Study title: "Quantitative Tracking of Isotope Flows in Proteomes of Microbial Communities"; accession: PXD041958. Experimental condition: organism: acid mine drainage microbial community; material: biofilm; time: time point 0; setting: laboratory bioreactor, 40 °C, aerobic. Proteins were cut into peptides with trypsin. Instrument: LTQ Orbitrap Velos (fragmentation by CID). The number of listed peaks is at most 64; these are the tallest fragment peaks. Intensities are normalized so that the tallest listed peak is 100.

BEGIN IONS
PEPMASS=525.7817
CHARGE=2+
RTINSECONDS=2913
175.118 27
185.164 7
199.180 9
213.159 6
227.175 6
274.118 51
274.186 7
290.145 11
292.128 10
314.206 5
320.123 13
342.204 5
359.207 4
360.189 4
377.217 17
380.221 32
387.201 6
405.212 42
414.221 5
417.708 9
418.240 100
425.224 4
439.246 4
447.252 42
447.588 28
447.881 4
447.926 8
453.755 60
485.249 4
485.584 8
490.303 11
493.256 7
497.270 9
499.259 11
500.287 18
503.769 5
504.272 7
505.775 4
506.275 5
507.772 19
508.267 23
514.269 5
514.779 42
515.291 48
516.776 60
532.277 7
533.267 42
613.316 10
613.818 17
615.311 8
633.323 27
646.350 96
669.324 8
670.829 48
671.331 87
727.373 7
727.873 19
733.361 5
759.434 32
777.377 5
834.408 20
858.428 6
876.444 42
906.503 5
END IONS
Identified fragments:
m/z 175.118: y(1)
m/z 199.180: LI-CO internal
m/z 227.175: LI internal
m/z 274.118: b(3)-H2O
m/z 290.145: y(2)
m/z 292.128: b(3)
m/z 342.204: LID internal
m/z 377.217: a(4)
m/z 380.221: y(6)(2+)
m/z 387.201: b(4)-H2O
m/z 405.212: b(4)
m/z 418.240: y(3)
m/z 453.755: y(7)(2+)
m/z 497.270: y(8)(2+)
m/z 500.287: b(5)-H2O
m/z 516.776: precursor-H2O(2+)
m/z 533.267: y(4)
m/z 615.311: b(6)-H2O
m/z 633.323: b(6)
m/z 646.350: y(5)
m/z 759.434: y(6)
m/z 858.428: b(8)-H2O
m/z 876.444: b(8)
m/z 906.503: y(7)
Rank 1: GSFLIDKN[+0.9840]R
P(correct): 0.99
Precursor mass error: -1.6 ppm; Bond coverage: 8 of 8; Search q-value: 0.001